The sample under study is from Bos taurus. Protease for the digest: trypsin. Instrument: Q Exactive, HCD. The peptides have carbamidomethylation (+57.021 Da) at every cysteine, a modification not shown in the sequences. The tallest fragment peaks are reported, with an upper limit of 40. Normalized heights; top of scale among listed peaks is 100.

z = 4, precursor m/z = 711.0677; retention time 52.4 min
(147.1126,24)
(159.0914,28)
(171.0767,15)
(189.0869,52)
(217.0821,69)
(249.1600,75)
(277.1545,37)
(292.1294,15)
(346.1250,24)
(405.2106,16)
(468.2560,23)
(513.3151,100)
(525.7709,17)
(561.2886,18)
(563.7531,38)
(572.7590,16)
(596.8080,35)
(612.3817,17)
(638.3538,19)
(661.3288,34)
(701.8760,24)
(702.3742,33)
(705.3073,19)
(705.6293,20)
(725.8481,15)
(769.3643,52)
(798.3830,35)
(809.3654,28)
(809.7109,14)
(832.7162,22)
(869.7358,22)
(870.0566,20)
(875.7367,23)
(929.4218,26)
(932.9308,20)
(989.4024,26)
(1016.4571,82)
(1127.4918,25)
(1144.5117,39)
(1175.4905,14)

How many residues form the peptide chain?
26 residues in total.

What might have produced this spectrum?
SEEAAEKDEWESEEAADGEHVPLAGR - almost certain

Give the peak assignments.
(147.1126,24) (unknown)
(159.0914,28) (Imm-W)
(171.0767,15) (unknown)
(189.0869,52) (a2)
(217.0821,69) (b2)
(249.1600,75) (unknown)
(277.1545,37) (unknown)
(292.1294,15) (unknown)
(346.1250,24) (b3)
(405.2106,16) (unknown)
(468.2560,23) (y9^2)
(513.3151,100) (y5)
(525.7709,17) (y10^2)
(561.2886,18) (y11^2)
(563.7531,38) (unknown)
(572.7590,16) (unknown)
(596.8080,35) (y12^2)
(612.3817,17) (y6)
(638.3538,19) (unknown)
(661.3288,34) (y13^2)
(701.8760,24) (unknown)
(702.3742,33) (unknown)
(705.3073,19) (unknown)
(705.6293,20) (unknown)
(725.8481,15) (y14^2)
(769.3643,52) (y15^2)
(798.3830,35) (unknown)
(809.3654,28) (unknown)
(809.7109,14) (unknown)
(832.7162,22) (y23^3)
(869.7358,22) (unknown)
(870.0566,20) (unknown)
(875.7367,23) (y24^3)
(929.4218,26) (unknown)
(932.9308,20) (unknown)
(989.4024,26) (b9)
(1016.4571,82) (unknown)
(1127.4918,25) (unknown)
(1144.5117,39) (unknown)
(1175.4905,14) (b10)

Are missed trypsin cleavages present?
Number missed: 1, directly after K7.